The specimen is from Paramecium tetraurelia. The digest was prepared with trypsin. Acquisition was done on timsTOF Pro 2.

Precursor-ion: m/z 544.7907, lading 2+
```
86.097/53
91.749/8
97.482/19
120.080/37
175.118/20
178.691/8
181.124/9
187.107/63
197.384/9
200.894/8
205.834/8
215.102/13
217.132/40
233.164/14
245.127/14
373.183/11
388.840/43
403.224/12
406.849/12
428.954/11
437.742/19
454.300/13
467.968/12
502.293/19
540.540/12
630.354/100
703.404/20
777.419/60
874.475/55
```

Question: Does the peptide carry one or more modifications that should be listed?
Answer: No.

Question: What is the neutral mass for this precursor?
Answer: The expression (m/z − 1.00728) × 2 evaluates to 1087.567 Da.

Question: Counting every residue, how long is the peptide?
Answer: 9 residues long.

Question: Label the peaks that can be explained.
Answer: 175.118 (y1 +R); 502.293 (y4 +VLD); 630.354 (y5 +Q); 777.419 (y6 +F); 874.475 (y7 +P); 437.742 (y7++); 215.102 (b2 +VD); 187.107 (a2); 217.132 (internal PF-CO); 245.127 (internal PF); 373.183 (internal PFQ); 86.097 (imm. L/I); 120.080 (imm. F)

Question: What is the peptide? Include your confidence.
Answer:
  VDPFQVLDR (confident)

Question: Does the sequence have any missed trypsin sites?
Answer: No missed cleavages.

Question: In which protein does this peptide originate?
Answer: pyruvate, phosphate dikinase (GSPATT00012163001, A0D0P4), residues 664 to 672; it is shared, with other genes numbering 1.

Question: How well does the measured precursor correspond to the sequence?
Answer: m/z (calc) = 544.7904; error = +0.6 ppm.